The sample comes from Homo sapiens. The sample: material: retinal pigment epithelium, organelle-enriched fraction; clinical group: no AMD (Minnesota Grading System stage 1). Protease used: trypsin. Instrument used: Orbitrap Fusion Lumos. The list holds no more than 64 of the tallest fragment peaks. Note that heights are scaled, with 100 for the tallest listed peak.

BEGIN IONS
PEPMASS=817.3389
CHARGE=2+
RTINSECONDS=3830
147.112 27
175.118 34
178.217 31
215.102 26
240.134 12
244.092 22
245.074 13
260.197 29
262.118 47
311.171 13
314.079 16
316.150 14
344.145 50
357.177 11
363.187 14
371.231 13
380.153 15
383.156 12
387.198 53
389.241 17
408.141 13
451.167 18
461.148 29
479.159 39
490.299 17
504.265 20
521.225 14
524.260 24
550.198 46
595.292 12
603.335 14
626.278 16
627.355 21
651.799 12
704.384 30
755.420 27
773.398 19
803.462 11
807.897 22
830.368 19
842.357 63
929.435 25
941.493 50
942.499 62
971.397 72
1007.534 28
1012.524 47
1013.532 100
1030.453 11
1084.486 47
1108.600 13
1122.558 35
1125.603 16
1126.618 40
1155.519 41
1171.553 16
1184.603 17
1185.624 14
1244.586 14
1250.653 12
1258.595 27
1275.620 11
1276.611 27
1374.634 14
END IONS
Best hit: C[+39.9949]TSFALESC[+57.0215]AHPDR, fair
Observed mass: 1632.663 Da
Fragment assignments: {"y1": 175.118, "b3-H2O": 314.079, "y3": 387.198, "a4": 451.167, "b4-H2O": 461.148, "b4": 479.159, "y4": 524.260, "b5": 550.198, "y5": 595.292, "y11++": 651.799, "y7": 842.357, "y8": 971.397, "y9": 1084.486, "y10": 1155.519}